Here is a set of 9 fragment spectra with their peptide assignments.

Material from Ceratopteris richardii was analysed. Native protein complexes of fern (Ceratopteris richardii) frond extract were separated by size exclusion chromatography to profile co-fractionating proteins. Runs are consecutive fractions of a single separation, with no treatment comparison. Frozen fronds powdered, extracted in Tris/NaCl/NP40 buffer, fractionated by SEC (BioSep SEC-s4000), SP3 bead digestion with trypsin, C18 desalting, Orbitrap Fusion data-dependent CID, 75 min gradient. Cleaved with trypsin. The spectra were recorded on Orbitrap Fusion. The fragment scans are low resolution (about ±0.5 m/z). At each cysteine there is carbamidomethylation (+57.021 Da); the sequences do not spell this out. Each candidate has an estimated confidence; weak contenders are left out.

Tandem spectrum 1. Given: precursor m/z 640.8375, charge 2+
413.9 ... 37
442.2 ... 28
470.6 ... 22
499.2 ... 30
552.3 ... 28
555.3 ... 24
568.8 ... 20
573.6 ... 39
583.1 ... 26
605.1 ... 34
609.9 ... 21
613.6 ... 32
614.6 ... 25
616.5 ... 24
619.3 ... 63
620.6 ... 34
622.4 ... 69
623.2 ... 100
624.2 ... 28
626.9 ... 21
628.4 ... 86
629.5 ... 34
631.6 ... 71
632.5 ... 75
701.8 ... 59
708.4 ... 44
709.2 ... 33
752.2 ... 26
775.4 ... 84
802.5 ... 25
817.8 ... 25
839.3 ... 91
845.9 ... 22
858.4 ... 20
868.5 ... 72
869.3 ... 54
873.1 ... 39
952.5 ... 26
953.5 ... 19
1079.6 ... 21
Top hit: GTGLIMGVEFTR
Confidence in the match: 90%
Chemical formula: C56H93N15O17S; Mass error: +0.8 ppm; Backbone bonds with an ion: 5 of 11; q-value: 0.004; Neutral mass: 1279.660 Da; Order not fixed by the main ion series: G1-L4, G7-V8, F10-R12
Fragment annotation:
442.2,b5
552.3,y4
555.3,b6-H2O
631.6,precursor-H2O++
708.4,y6
839.3,y7
858.4,b9
952.5,y8
953.5,y8 M+1

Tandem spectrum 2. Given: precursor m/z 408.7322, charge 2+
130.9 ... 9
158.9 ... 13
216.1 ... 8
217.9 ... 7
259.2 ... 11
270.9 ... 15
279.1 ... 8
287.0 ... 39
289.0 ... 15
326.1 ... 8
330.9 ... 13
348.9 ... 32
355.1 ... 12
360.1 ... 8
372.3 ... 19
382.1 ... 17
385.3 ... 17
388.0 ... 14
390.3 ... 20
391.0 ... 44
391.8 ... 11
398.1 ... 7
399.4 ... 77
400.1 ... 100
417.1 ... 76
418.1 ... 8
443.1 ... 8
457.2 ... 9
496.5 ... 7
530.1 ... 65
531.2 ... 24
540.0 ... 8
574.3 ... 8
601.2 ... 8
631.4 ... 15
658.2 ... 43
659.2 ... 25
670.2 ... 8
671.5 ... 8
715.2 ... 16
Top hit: TGGAIGAAAK
Confidence in the match: 99%
Chemical formula: C34H61N11O12; Mass error: -0.3 ppm; Backbone bonds with an ion: 9 of 9; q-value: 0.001; Neutral mass: 815.450 Da; Order not fixed by the main ion series: none
Fragment annotation:
130.9,a2
158.9,b2
217.9,y2
287.0,b4
289.0,y3
360.1,y4
382.1,b5-H2O
399.4,precursor-H2O++
417.1,y5
418.1,y5 M+1
457.2,b6
530.1,y6
531.2,y6 M+1
601.2,y7
658.2,y8
670.2,b9
715.2,y9

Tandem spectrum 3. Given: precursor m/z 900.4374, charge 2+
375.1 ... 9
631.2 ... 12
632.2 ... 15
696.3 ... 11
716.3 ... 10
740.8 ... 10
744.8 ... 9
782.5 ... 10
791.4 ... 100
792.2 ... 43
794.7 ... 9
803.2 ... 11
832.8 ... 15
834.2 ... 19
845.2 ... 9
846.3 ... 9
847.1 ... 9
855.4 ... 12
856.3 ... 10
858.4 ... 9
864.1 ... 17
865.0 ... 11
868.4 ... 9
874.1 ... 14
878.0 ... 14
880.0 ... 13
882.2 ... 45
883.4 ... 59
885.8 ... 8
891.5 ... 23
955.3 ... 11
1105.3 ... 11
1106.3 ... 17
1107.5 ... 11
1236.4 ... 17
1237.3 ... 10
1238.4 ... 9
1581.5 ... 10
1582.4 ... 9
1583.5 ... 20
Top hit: AM(+15.99)PTFMFIENGAVVEK
Confidence in the match: 90%
Chemical formula: C81H126N18O24S2; Mass error: -1.7 ppm; Backbone bonds with an ion: 6 of 15; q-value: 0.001; Neutral mass: 1798.860 Da; Order not fixed by the main ion series: A1-M2, P3-F5, F7-I8, N10-V13, V14-K16
Fragment annotation:
375.1,y3
716.3,y7
791.4,y14++
845.2,y8
891.5,precursor-H2O++
955.3,b8
1105.3,y10
1236.4,y11
1237.3,y11 M+1
1581.5,y14
1582.4,y14 M+1

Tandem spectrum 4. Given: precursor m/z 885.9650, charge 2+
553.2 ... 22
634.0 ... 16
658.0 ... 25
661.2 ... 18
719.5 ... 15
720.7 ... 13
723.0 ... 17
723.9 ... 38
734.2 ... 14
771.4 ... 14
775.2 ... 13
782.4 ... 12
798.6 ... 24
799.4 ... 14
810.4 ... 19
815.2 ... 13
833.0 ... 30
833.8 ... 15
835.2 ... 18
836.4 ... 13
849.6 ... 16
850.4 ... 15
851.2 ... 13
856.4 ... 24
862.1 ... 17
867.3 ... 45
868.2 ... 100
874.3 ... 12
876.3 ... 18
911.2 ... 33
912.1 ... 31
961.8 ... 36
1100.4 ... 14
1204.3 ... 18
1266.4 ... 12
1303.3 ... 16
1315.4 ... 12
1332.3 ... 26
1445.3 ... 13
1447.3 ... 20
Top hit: LVLIQEGGDIVEQSDR
Confidence in the match: 90%
Chemical formula: C75H127N21O28; Mass error: -0.3 ppm; Backbone bonds with an ion: 6 of 15; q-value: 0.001; Neutral mass: 1769.915 Da; Order not fixed by the main ion series: L1-L3, E6-G8, D9-V11, Q13-R16
Fragment annotation:
634.0,y5
810.4,b8
1204.3,y11
1266.4,b12
1315.4,y12-NH3
1332.3,y12
1445.3,y13

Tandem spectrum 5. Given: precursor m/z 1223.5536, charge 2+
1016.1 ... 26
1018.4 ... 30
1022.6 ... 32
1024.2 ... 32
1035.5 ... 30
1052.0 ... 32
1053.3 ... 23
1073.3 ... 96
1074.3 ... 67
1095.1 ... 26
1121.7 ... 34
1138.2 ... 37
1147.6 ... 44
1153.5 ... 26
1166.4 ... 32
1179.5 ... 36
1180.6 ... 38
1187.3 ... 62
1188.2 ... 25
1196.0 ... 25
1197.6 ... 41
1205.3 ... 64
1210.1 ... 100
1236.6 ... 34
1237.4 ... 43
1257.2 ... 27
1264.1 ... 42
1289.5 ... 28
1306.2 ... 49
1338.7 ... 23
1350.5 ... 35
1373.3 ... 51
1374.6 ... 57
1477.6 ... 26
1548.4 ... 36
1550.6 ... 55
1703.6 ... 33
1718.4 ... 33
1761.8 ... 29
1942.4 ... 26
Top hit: DCEGYSSVAQIYGPGCVVQGATK
Confidence in the match: 90%
Chemical formula: C103H160N28O37S2; Mass error: -0.6 ppm; Backbone bonds with an ion: 6 of 22; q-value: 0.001; Neutral mass: 2445.093 Da; Order not fixed by the main ion series: D1-V8, Q10-I11, P14-V18, Q19-K23
Fragment annotation:
1016.1,y10
1073.3,y11
1074.3,y11 M+1
1236.6,y12
1373.3,b12
1477.6,y14
1548.4,y15
1942.4,b18

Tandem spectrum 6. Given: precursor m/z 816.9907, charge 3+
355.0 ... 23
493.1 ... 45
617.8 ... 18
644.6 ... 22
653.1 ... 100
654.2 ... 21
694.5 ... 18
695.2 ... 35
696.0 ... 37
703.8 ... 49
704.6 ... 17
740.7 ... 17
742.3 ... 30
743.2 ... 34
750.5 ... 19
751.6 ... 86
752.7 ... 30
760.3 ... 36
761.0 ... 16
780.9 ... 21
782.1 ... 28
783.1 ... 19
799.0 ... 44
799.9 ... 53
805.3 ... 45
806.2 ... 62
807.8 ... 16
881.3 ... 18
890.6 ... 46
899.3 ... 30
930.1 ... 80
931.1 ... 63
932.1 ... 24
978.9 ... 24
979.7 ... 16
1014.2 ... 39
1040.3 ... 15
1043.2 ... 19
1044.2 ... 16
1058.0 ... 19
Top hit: CGSHAFNGNCEATLNYCASCR
Confidence in the match: 90%
Chemical formula: C96H145N33O35S4; Mass error: +1.6 ppm; Backbone bonds with an ion: 7 of 20; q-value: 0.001; Neutral mass: 2447.950 Da; Order not fixed by the main ion series: C1-E11, A12-T13, N15-Y16, C20-R21
Fragment annotation:
493.1,y4
617.8,b11++
644.6,b12-NH3++ or b12-H2O++
653.1,y5
654.2,y5 M+1
703.8,b13++
760.3,b14++
899.3,b16++
930.1,y7
978.9,b17++
1014.2,b18++
1043.2,y8
1044.2,y8 M+1
1058.0,b19++

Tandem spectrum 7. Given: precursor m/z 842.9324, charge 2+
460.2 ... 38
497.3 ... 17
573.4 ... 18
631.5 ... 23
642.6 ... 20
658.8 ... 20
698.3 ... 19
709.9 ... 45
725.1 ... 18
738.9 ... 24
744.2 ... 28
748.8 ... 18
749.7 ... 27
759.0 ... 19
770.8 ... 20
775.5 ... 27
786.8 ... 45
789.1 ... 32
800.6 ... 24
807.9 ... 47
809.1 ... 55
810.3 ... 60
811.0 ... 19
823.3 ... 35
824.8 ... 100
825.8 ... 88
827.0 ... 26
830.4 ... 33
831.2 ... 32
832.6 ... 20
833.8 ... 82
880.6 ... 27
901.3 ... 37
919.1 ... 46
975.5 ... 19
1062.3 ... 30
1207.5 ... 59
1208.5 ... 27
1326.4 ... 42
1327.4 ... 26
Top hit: VIM(+15.99)TSSVAAVSYTPSR
Confidence in the match: 90%
Chemical formula: C72H121N19O25S; Mass error: +0.0 ppm; Backbone bonds with an ion: 5 of 15; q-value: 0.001; Neutral mass: 1683.850 Da; Order not fixed by the main ion series: V1-A9, P14-R16
Fragment annotation:
460.2,y4
709.9,y6
809.1,y7
833.8,precursor-H2O++
975.5,b10
1062.3,b11
1326.4,b13
1327.4,b13 M+1

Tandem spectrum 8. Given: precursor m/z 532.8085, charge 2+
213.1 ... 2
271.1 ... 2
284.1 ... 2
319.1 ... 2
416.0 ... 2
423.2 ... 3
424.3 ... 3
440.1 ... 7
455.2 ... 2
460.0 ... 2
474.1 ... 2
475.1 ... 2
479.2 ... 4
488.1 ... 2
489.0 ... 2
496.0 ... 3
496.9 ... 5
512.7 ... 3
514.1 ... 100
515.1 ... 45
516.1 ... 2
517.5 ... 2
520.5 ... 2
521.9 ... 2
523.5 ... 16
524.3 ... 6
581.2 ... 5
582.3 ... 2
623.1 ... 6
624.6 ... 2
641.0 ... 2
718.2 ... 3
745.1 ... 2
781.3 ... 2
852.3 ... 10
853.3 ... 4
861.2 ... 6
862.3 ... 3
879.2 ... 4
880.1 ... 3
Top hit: LVASAYATLR
Confidence in the match: 90%
Chemical formula: C48H81N13O14; Mass error: -0.1 ppm; Backbone bonds with an ion: 4 of 9; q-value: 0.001; Neutral mass: 1063.602 Da; Order not fixed by the main ion series: L1-V2, S4-A5, A7-R10
Fragment annotation:
213.1,b2
284.1,b3
460.0,y4
523.5,precursor-H2O++
623.1,y5
781.3,y7
852.3,y8
853.3,y8 M+1

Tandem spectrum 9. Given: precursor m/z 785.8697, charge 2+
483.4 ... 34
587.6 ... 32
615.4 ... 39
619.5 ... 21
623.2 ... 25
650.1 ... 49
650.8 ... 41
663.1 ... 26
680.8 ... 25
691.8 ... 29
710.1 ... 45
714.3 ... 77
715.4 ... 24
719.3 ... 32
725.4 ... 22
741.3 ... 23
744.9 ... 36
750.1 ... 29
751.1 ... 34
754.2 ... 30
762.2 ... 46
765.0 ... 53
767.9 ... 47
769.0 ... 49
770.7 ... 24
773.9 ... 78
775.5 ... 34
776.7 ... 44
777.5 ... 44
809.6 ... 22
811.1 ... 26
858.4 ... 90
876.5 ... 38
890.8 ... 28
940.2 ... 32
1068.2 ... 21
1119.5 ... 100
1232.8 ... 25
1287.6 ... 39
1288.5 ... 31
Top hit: IGLSDEFVSEM(+15.99)EAK
Confidence in the match: 90%
Chemical formula: C67H107N15O26S; Mass error: +1.0 ppm; Backbone bonds with an ion: 5 of 13; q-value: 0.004; Neutral mass: 1569.725 Da; Order not fixed by the main ion series: I1-L3, S4-E6, E10-K14
Fragment annotation:
615.4,b6
623.2,y5
691.8,y12-H2O++
710.1,y6
762.2,b7
776.7,precursor-H2O++
809.6,y7
1287.6,y11
1288.5,y11 M+1